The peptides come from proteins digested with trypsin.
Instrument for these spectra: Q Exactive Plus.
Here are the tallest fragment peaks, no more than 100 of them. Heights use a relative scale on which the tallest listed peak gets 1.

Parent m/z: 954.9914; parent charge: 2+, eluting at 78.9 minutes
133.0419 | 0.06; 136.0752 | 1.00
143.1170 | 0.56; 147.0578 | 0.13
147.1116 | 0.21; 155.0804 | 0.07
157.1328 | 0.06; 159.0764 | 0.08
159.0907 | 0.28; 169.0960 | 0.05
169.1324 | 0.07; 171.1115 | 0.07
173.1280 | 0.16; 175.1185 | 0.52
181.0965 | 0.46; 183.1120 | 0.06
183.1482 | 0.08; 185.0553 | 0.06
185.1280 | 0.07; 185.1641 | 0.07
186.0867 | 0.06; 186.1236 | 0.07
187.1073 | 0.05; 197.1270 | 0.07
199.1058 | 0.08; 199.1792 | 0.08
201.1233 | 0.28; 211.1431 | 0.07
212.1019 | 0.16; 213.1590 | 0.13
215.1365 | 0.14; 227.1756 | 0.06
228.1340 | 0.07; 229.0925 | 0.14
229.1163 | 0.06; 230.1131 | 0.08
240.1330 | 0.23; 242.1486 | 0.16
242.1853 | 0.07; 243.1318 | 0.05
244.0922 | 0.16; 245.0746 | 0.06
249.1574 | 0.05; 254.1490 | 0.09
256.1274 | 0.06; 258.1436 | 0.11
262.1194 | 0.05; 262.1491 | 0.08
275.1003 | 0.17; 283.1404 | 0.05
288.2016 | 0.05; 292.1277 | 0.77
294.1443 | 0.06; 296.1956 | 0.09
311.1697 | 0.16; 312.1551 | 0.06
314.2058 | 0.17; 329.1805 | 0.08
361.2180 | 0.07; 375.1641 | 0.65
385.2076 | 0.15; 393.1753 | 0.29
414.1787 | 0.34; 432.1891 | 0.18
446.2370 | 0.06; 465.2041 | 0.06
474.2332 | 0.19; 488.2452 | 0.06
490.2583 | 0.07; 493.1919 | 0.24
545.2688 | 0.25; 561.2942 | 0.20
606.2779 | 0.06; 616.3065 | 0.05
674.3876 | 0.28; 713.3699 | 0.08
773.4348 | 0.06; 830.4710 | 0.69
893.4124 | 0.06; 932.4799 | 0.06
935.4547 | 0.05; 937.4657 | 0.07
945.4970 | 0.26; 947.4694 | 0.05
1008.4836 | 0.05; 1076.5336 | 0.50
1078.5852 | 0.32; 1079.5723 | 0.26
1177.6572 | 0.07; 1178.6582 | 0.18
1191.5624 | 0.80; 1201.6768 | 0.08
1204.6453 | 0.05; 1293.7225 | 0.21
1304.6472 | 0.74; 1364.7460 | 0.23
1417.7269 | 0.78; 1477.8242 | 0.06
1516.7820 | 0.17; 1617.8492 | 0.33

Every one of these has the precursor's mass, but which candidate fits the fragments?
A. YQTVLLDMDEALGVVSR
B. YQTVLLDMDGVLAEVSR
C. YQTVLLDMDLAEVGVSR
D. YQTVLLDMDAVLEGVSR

YQTVLLDMDGVLAEVSR, listed as B.

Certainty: 0.99
Annotation: 136.08 -> immonium Y | 1191.56 -> y11 | 1417.73 -> y13 | 292.13 -> b2 | 1304.65 -> y12 | 830.47 -> y8 | 375.16 -> b3-18 | 175.12 -> y1 | 1076.53 -> y10 | 1617.85 -> y15 | 393.18 -> b3 | 201.12 -> TV internal | 674.39 -> y6 | 945.50 -> y9 | 561.29 -> y5 | 474.23 -> b4-18 | 1516.78 -> y14 | 314.21 -> TVL internal | 275.10 -> b2-17 | 212.10 -> QT-18 internal | 173.13 -> TV-28 internal | 311.17 -> QTV-18 internal | 385.21 -> DGVL internal | 213.16 -> VL internal | 296.20 -> TVL-18 internal | 329.18 -> QTV internal | 199.18 -> LL-28 internal | 262.15 -> y2 | 230.11 -> QT internal | 490.26 -> y4 | 185.16 -> VL-28 internal | 361.22 -> y3 | 185.13 -> LA internal | 229.12 -> LD internal | 183.11 -> TV-18 internal | 227.18 -> LL internal | 157.13 -> LA-28 internal | 169.10 -> VS-18 internal | 187.11 -> VS internal